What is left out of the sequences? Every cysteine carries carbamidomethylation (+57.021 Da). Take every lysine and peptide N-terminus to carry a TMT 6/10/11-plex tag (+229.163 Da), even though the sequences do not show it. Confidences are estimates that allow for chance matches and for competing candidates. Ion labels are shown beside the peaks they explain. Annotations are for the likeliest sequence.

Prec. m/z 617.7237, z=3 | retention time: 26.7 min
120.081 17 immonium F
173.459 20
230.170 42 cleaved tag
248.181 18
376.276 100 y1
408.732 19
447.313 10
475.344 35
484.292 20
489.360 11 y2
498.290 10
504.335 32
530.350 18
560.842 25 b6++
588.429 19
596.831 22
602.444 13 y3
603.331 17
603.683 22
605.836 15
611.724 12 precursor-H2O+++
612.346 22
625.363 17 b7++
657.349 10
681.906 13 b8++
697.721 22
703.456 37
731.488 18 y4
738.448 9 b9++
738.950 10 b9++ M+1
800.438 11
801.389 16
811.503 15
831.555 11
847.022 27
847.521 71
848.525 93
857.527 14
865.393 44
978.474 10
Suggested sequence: GFLTKDELIK 0.90
PTMs: only the fixed ones | Molecular formula: C78[13C]12H150N15[15N]3O22 | Theoretical neutral mass: 1850.1486 Da | Precursor mass error: +0.4 ppm | Matched intensity: 30% | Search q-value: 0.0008

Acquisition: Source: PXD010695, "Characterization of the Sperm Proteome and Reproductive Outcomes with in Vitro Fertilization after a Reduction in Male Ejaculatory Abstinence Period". The sample comes from Homo sapiens. Recorded for this sample: material: sperm from semen; clinical group: normal. Protein digestion was performed with trypsin. Fragmentation by HCD; spectra measured on Orbitrap Fusion.